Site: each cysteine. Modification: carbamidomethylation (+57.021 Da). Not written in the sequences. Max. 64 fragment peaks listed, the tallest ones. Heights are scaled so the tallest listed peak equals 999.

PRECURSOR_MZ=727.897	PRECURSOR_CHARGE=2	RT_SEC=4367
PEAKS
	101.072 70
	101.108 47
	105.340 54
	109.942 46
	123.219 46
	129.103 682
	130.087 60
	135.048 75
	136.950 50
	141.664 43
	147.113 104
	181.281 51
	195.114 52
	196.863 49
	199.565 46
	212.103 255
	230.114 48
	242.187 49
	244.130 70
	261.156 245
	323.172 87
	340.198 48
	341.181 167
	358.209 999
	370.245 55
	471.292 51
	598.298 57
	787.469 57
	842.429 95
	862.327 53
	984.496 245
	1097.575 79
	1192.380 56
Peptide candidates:
1) KLQDEIDAALPNK: near certain
Bonds covered: 7 of 12
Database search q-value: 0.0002
Taxon: Mus musculus
Precursor neutral mass: 1453.779 Da
Order taken from the database: K1-L2, D4-D7
What each peak is: y3 (358.209), y1-H2O (129.103), int PN (212.103), b9 (984.496), y2 (261.156), y3-NH3 (341.181), y1 (147.113), b7 (842.429), b10 (1097.575), imm(Q) (101.072), y2-NH3 (244.130), y1-NH3 (130.087), y11-H2O^2+ (598.298), b3 (370.245), y4 (471.292), b2 (242.187), y3-H2O (340.198), a1 (101.108)

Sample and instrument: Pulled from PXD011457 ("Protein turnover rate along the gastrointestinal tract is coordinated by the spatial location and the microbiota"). Derived from Mus musculus. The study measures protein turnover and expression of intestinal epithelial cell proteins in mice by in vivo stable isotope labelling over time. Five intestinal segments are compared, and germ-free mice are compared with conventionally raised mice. Recorded for this sample: fraction: SAX fraction pH 11. Proteins were subjected to digestion with trypsin. Method used for fragmentation: HCD.